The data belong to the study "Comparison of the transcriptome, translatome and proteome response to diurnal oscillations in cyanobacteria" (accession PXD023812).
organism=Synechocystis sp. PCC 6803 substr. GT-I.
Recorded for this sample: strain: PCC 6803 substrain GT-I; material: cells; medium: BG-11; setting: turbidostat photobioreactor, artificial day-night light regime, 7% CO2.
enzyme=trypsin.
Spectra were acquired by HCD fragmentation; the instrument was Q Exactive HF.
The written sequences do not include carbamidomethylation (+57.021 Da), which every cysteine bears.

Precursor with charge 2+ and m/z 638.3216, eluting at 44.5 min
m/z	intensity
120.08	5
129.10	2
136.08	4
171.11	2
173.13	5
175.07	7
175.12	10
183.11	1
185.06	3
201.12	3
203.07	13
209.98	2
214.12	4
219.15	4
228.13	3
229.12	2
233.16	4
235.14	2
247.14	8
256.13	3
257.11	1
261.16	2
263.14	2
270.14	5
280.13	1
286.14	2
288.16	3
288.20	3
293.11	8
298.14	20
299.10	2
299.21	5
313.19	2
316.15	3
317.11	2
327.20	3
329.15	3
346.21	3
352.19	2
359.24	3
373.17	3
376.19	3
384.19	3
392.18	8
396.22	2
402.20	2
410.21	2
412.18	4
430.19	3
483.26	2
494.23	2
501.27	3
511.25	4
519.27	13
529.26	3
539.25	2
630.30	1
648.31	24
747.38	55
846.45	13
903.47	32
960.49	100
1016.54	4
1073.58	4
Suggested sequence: DSIGGVVECAIR
Certainty: 99%
Other possibilities: none close
PTMs: only the fixed ones; Monoisotopic mass: 1274.6289 Da; Mass error: -0.2 ppm; Intensity explained: 78%; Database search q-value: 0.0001; Protein's organism: Synechocystis sp.; Residues the ladder does not order: D1-S2
Marked peaks: 175.12 = y1; 288.20 = y2; 359.24 = y3; 519.27 = y4; 648.31 = y5; 747.38 = y6; 846.45 = y7; 903.47 = y8; 960.49 = y9; 1073.58 = y10; 203.07 = b2; 316.15 = b3; 373.17 = b4; 430.19 = b5; 529.26 = b6; 630.30 = y5-H2O; 185.06 = b2-H2O; 298.14 = b3-H2O; 412.18 = b5-H2O; 511.25 = b6-H2O; 175.07 = a2; 288.16 = a3; 402.20 = a5; 501.27 = a6; 171.11 = int(IG); 173.13 = int(SI-CO); 183.11 = int(SI-H2O); 201.12 = int(SI); 214.12 = int(GGV); 228.13 = int(IGG); 229.12 = int(VE); 313.19 = int(GGVV); 327.20 = int(IGGV)